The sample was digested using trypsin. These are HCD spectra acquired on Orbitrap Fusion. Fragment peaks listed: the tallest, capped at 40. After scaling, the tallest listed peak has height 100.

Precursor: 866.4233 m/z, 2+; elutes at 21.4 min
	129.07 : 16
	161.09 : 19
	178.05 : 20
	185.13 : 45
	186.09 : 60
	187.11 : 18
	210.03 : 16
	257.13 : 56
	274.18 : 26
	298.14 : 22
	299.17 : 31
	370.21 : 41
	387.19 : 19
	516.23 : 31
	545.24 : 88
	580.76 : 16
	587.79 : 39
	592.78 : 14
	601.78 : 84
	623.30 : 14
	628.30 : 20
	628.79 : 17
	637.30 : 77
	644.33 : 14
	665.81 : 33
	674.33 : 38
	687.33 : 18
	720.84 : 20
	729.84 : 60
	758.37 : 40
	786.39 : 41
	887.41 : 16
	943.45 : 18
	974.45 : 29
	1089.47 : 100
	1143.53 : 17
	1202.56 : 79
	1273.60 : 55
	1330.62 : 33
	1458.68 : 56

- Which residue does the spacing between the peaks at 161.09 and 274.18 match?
  That is a gap of 113.09, so it matches leucine or isoleucine (L/I) (residue mass 113.08).

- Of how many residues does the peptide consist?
  17 residues in total.

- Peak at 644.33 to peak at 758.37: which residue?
  Difference 114.04, in line with asparagine (N) (residue mass 114.04).

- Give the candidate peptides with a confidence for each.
  VSEAEKNSEDLAGQIAA
Probability correct: 99%

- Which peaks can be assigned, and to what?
  y2 +AA = 161.09, y3 +I = 274.18, b2 +VS = 187.11, b4 +EA = 387.19, b5 +E = 516.23, b6 +K = 644.33, b7 +N = 758.37, b9 +SE = 974.45, b10 +D = 1089.47, b10(2+) = 545.24, b11 +L = 1202.56, b11(2+) = 601.78, b12 +A = 1273.60, b12(2+) = 637.30, b13 +G = 1330.62, b13(2+) = 665.81, b14 +Q = 1458.68, b14(2+) = 729.84, b15(2+) +I = 786.39, b3-H2O = 298.14, b11-H2O(2+) = 592.78, b12-H2O(2+) = 628.30, b12-NH3(2+) = 628.79, b14-H2O(2+) = 720.84, AG internal = 129.07, LA internal = 185.13, GQ internal = 186.09, AGQ internal = 257.13, GQI internal = 299.17, LAGQ internal = 370.21

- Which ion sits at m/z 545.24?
  The ion b10(2+) accounts for m/z 545.24: the first 10 residues (VSEAEKNSED), charge 2+.

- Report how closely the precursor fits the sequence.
  Referenced to the computed m/z of 866.4234, the error is -0.1 ppm.